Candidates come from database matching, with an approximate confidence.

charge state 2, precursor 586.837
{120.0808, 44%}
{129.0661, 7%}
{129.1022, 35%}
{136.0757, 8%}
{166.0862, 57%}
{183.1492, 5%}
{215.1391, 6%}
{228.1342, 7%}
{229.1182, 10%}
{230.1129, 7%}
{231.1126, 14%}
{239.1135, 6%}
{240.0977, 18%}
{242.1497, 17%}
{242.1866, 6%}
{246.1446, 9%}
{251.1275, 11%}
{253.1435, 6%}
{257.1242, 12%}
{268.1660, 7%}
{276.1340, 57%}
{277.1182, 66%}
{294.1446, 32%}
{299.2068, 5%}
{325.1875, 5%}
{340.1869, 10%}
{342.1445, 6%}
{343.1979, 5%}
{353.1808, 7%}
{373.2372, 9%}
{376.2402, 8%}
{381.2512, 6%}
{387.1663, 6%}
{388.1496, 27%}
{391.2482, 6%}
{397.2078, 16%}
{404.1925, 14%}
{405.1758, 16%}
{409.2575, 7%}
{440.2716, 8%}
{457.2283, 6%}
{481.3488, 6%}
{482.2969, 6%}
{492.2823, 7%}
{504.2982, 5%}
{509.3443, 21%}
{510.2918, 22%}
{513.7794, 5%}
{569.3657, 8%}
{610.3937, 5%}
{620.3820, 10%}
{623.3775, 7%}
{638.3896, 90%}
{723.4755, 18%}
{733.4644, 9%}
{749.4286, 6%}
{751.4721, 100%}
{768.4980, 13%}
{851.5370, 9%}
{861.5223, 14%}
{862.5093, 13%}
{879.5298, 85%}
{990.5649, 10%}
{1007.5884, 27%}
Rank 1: KLGPLEIQQF
Assignment confidence: 99%
Modified residues: none
Chemical formula: C55H89N13O15
Cleavages seen: 7 of 9
From protein: Cerebral cavernous malformations 2 protein-like (CCM2L, Q9NUG4)
Observed mass: 1171.659 Da
Residues the ladder does not order: K1-L2, P4-L5
Marked peaks:
120.0808 immonium F
166.0862 y1
242.1497 int. IQ
242.1866 b2
257.1242 int. QQ
268.1660 int. LGP
276.1340 y2-H2O
277.1182 y2-NH3
294.1446 y2
299.2068 b3
340.1869 int. PLE
376.2402 b7++
381.2512 int. LGPL
397.2078 int. GPLE
404.1925 y3-H2O
405.1758 y3-NH3
440.2716 b8++
481.3488 a5
504.2982 b9++
509.3443 b5
610.3937 a6
620.3820 b6-H2O
638.3896 b6
723.4755 a7
733.4644 b7-H2O
751.4721 b7
851.5370 a8
861.5223 b8-H2O
862.5093 b8-NH3
879.5298 b8
990.5649 b9-NH3
1007.5884 b9

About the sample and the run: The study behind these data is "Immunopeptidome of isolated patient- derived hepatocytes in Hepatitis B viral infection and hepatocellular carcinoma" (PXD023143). Species: Homo sapiens. Sample conditions: extract: HLA-I bound peptides (immunoprecipitation). Digestion protocol: none (no protease). Fragmentation was carried out by HCD, with Orbitrap Fusion Lumos as the instrument.